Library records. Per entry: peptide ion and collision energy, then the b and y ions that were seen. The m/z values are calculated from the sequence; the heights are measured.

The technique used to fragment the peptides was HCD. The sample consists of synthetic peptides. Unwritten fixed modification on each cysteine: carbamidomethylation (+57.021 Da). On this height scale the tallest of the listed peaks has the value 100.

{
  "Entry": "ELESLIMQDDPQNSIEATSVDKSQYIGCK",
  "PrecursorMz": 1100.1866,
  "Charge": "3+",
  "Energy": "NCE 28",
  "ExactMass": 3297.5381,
  "peaks": [[147.113, 5, "y_1"], [243.134, 29, "b_2"], [307.143, 8, "y_2"], [364.165, 40, "y_3"], [372.177, 15, "b_3"], [459.209, 16, "b_4"], [477.249, 18, "y_4"], [572.293, 30, "b_5"], [640.312, 13, "y_5"], [685.377, 16, "b_6"], [728.859, 4, "y_13^2+"], [793.380, 6, "y_14^2+"], [816.417, 3, "b_7"], [855.403, 16, "y_7"], [893.438, 6, "y_16^2+"], [950.459, 7, "y_17^2+"], [983.498, 15, "y_8"], [1014.489, 2, "y_18^2+"], [1063.015, 100, "y_19^2+"], [1098.525, 14, "y_9"], [1120.529, 16, "y_20^2+"], [1178.042, 19, "y_21^2+"], [1197.593, 4, "y_10"], [1242.071, 15, "y_22^2+"], [1284.625, 16, "y_11"], [1307.592, 44, "y_23^2+"], [1385.673, 11, "y_12"], [1420.676, 4, "y_25^2+"], [1456.710, 11, "y_13"], [1464.192, 3, "y_26^2+"], [1585.753, 15, "y_14"], [1698.837, 3, "y_15"], [1785.869, 4, "y_16"], [1899.912, 3, "y_17"]]
}

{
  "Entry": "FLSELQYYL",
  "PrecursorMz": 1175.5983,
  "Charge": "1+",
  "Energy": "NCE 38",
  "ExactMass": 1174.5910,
  "peaks": [[261.160, 100, "b_2"], [295.165, 14, "y_2"], [348.192, 32, "b_3"], [458.229, 16, "y_3"], [477.234, 22, "b_4"], [590.318, 7, "b_5"]]
}

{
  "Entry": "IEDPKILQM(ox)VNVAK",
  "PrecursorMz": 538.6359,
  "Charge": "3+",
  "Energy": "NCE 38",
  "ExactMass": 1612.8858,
  "peaks": [[147.113, 100, "y_1"], [218.150, 45, "y_2"], [243.134, 53, "b_2"], [317.218, 23, "y_3"], [358.161, 20, "b_3"], [431.261, 25, "y_4"], [530.330, 14, "y_5"], [580.347, 22, "y_10^2+"], [583.309, 19, "b_5"], [628.873, 70, "y_11^2+"], [677.365, 23, "y_6"], [696.393, 11, "b_6"], [805.424, 18, "y_7"], [918.508, 42, "y_8"], [1031.592, 35, "y_9"]]
}

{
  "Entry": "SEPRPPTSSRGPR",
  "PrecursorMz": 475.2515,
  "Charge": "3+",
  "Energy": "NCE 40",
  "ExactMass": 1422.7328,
  "peaks": [[175.119, 31, "y_1"], [217.082, 22, "b_2"], [329.193, 16, "y_3"], [429.233, 14, "y_8^2+"], [470.230, 10, "b_9^2+"], [470.236, 10, "b_4"], [477.759, 100, "y_9^2+"], [604.336, 15, "y_11^2+"]]
}

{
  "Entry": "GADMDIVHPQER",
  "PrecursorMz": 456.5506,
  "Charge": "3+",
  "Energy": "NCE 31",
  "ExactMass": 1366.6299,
  "peaks": [[129.066, 32, "b_2"], [175.119, 11, "y_1"], [244.093, 17, "b_3"], [265.140, 5, "y_4^2+"], [304.162, 2, "y_2"], [333.670, 28, "y_5^2+"], [383.204, 8, "y_6^2+"], [432.220, 4, "y_3"], [439.746, 9, "y_7^2+"], [497.259, 20, "y_8^2+"], [529.273, 100, "y_4"], [562.779, 11, "y_9^2+"], [620.293, 13, "y_10^2+"], [666.332, 55, "y_5"], [765.400, 30, "y_6"], [878.484, 5, "y_7"], [993.511, 8, "y_8"]]
}

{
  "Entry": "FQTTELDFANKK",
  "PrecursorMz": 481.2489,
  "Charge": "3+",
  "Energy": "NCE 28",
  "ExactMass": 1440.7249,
  "peaks": [[147.113, 30, "y_1"], [275.208, 7, "y_2"], [276.134, 34, "b_2"], [304.182, 12, "y_5^2+"], [361.695, 11, "y_6^2+"], [389.251, 10, "y_3"], [418.237, 10, "y_7^2+"], [460.288, 11, "y_4"], [482.759, 12, "y_8^2+"], [533.282, 29, "y_9^2+"], [583.806, 100, "y_10^2+"], [607.356, 15, "y_5"], [647.836, 17, "y_11^2+"], [722.383, 25, "y_6"], [835.467, 12, "y_7"], [964.510, 15, "y_8"]]
}

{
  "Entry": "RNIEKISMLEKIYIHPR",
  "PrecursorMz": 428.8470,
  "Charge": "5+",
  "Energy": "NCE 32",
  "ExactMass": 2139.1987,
  "peaks": [[136.589, 5, "y_2^2+"], [137.082, 1, "y_3^3+"], [175.119, 33, "y_1"], [205.119, 10, "y_3^2+"], [261.661, 3, "y_4^2+"], [266.826, 1, "y_6^3+"], [271.151, 31, "b_2"], [272.172, 100, "y_2"], [309.524, 3, "y_7^3+"], [321.190, 2, "b_5^2+"], [343.193, 9, "y_5^2+"], [352.538, 1, "y_8^3+"], [377.732, 11, "b_6^2+"], [384.235, 40, "b_3"], [390.233, 4, "y_9^3+"], [399.735, 10, "y_6^2+"], [409.231, 44, "y_3"], [421.248, 16, "b_7^2+"], [433.913, 3, "y_10^3+"], [462.924, 9, "y_11^3+"], [463.782, 21, "y_7^2+"], [485.950, 1, "b_12^3+"], [486.768, 10, "b_8^2+"], [500.618, 4, "y_12^3+"], [513.278, 37, "b_4"], [522.315, 29, "y_4"], [528.303, 12, "y_8^2+"], [540.304, 4, "b_13^3+"], [543.310, 6, "b_9^2+"], [543.317, 6, "y_13^3+"], [584.846, 13, "y_9^2+"], [586.331, 13, "y_14^3+"], [607.832, 3, "b_10^2+"], [641.373, 21, "b_5"], [650.366, 5, "y_10^2+"], [671.879, 8, "b_11^2+"], [685.378, 54, "y_5"], [693.882, 17, "y_11^2+"], [728.421, 7, "b_12^2+"], [750.424, 2, "y_12^2+"], [754.457, 4, "b_6"], [798.462, 22, "y_6"], [809.953, 3, "b_13^2+"], [841.489, 1, "b_7"], [926.557, 4, "y_7"], [972.530, 2, "b_8"], [1055.600, 3, "y_8"], [1168.684, 1, "y_9"]]
}

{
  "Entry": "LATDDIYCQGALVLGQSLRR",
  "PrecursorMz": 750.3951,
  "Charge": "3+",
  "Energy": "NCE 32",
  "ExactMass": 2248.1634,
  "peaks": [[175.119, 8, "y_1"], [185.128, 28, "b_2"], [286.176, 5, "b_3"], [358.712, 1, "y_6^2+"], [401.203, 3, "b_4"], [415.254, 2, "y_7^2+"], [464.788, 1, "y_8^2+"], [516.230, 8, "b_5"], [521.330, 1, "y_9^2+"], [556.849, 1, "y_10^2+"], [585.359, 12, "y_11^2+"], [629.314, 2, "b_6"], [649.389, 13, "y_12^2+"], [716.416, 1, "y_6"], [729.404, 46, "y_13^2+"], [810.936, 100, "y_14^2+"], [829.500, 1, "y_7"], [867.478, 30, "y_15^2+"], [924.991, 32, "y_16^2+"], [982.505, 26, "y_17^2+"], [1033.028, 42, "y_18^2+"], [1038.033, 1, "b_19^2+"], [1068.547, 17, "y_19^2+"]]
}

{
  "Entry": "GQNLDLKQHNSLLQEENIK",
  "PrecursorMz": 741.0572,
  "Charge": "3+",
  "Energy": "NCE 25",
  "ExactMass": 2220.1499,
  "peaks": [[147.113, 26, "y_1"], [186.087, 65, "b_2"], [300.130, 19, "b_3"], [374.240, 17, "y_3"], [385.214, 12, "b_7^2+"], [413.214, 19, "b_4"], [528.241, 11, "b_5"], [574.794, 46, "b_10^2+"], [618.310, 41, "b_11^2+"], [632.325, 20, "y_5"], [641.325, 14, "b_6"], [662.846, 33, "y_11^2+"], [674.852, 27, "b_12^2+"], [726.876, 14, "y_12^2+"], [731.394, 21, "b_13^2+"], [760.384, 46, "y_6"], [790.923, 27, "y_13^2+"], [847.465, 51, "y_14^2+"], [859.945, 20, "b_15^2+"], [873.468, 58, "y_7"], [904.979, 100, "y_15^2+"], [961.521, 55, "y_16^2+"], [981.487, 31, "b_17^2+"], [986.552, 31, "y_8"], [1018.542, 97, "y_17^2+"], [1073.584, 27, "y_9"], [1187.627, 25, "y_10"]]
}

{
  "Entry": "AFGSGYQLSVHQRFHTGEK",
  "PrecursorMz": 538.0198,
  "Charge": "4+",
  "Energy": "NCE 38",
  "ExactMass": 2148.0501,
  "peaks": [[147.113, 41, "y_1"], [219.113, 33, "b_2"], [276.134, 6, "b_3"], [333.177, 26, "y_3"], [434.225, 36, "y_4"], [442.562, 6, "y_11^3+"], [480.257, 5, "y_12^3+"], [501.759, 7, "y_8^2+"], [570.289, 43, "y_9^2+"], [571.283, 18, "y_5"], [619.823, 24, "y_10^2+"], [638.309, 6, "b_12^2+"], [663.339, 96, "y_11^2+"], [693.345, 5, "y_18^3+"], [718.352, 7, "y_6"], [719.881, 100, "y_12^2+"], [783.910, 46, "y_13^2+"], [865.442, 15, "y_14^2+"], [874.453, 17, "y_7"], [893.953, 27, "y_15^2+"], [937.458, 7, "b_17^2+"], [937.469, 7, "y_16^2+"], [965.980, 5, "y_17^2+"], [1002.512, 20, "y_8"], [1139.570, 19, "y_9"], [1325.671, 8, "y_11"]]
}

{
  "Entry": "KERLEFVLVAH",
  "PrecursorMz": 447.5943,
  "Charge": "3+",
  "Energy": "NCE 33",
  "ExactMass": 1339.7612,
  "peaks": [[156.077, 100, "y_1"], [207.627, 1, "b_3^2+"], [220.137, 2, "y_4^2+"], [227.114, 42, "y_2"], [264.169, 1, "b_4^2+"], [269.671, 1, "y_5^2+"], [326.182, 15, "y_3"], [328.690, 4, "b_5^2+"], [402.224, 7, "b_6^2+"], [414.246, 1, "b_3"], [439.266, 21, "y_4"], [451.758, 10, "b_7^2+"], [508.300, 6, "b_8^2+"], [527.330, 1, "b_4"], [538.335, 5, "y_5"], [542.319, 2, "y_9^2+"], [557.835, 1, "b_9^2+"], [606.840, 8, "y_10^2+"], [656.373, 5, "b_5"], [685.403, 2, "y_6"], [803.441, 5, "b_6"], [902.509, 4, "b_7"], [1015.594, 3, "b_8"], [1114.662, 1, "b_9"]]
}

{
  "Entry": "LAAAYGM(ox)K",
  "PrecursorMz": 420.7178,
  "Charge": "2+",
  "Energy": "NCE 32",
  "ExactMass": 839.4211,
  "peaks": [[147.113, 16, "y_1"], [185.128, 100, "b_2"], [256.166, 22, "b_3"], [257.620, 2, "y_4^2+"], [293.139, 2, "y_5^2+"], [294.148, 17, "y_2"], [327.203, 2, "b_4"], [351.170, 40, "y_3"], [514.233, 48, "y_4"], [585.270, 35, "y_5"], [656.307, 73, "y_6"], [727.344, 53, "y_7"]]
}

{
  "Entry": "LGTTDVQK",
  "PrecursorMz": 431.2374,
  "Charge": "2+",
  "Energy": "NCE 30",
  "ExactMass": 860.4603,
  "peaks": [[147.113, 21, "y_1"], [171.113, 24, "b_2"], [272.160, 5, "b_3"], [275.171, 17, "y_2"], [346.185, 3, "y_6^2+"], [374.240, 13, "y_3"], [489.267, 19, "y_4"], [590.314, 28, "y_5"], [691.362, 41, "y_6"], [748.384, 100, "y_7"]]
}

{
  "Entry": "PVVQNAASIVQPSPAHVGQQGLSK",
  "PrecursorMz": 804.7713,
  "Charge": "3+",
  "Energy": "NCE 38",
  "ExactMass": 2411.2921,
  "peaks": [[147.113, 47, "y_1"], [197.128, 100, "b_2"], [234.145, 34, "y_2"], [296.197, 24, "b_3"], [404.250, 18, "y_4"], [424.255, 20, "b_4"], [477.262, 8, "y_9^2+"], [538.298, 14, "b_5"], [561.307, 12, "y_11^2+"], [609.336, 12, "b_6"], [717.378, 42, "y_14^2+"], [717.389, 42, "y_7"], [767.405, 25, "b_8"], [816.457, 29, "y_8"], [953.516, 18, "y_9"], [1024.553, 10, "y_10"], [1121.606, 29, "y_11"], [1208.638, 11, "y_12"], [1305.691, 54, "y_13"]]
}